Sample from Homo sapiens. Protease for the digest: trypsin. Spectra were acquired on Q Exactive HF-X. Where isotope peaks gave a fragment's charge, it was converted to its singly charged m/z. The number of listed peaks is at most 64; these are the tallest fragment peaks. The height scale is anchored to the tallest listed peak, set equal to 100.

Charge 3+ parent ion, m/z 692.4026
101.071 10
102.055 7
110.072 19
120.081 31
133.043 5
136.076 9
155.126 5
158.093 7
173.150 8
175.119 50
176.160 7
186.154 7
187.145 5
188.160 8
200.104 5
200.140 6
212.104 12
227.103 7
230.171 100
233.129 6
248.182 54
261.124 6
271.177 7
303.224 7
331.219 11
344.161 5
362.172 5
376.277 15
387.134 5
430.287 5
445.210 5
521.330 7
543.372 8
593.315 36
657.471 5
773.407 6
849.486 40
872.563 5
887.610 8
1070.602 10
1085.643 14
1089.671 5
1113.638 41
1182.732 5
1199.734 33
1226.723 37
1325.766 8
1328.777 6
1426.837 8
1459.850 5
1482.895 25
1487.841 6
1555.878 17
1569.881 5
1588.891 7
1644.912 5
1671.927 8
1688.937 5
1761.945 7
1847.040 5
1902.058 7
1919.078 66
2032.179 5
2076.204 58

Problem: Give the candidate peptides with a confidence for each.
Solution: (tmt)-TFDYK(tmt)IPYTTVLR
Probability correct: 0.99

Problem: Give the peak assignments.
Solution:
  230.171 intact tag
  175.119 y1
  1113.638 b5
  849.486 y7
  1226.723 b6
  593.315 b3
  120.081 imm F
  1482.895 y10
  1085.643 a5
  331.219 b1
  136.076 imm Y
  158.093 y1-NH3
  303.224 a1
  271.177 y2-NH3
  362.172 int(PYT)
  1688.937 b10
  1569.881 b9-H2O
  344.161 int(PYT-H2O)

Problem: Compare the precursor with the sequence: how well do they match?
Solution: The calculated m/z equals 692.4029; accordingly, the error equals -0.4 ppm.

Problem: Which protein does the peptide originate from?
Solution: FACT complex subunit SSRP1 (SSRP1, Q08945), residues 229 to 241.

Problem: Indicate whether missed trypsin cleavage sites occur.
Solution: 1, located after K5.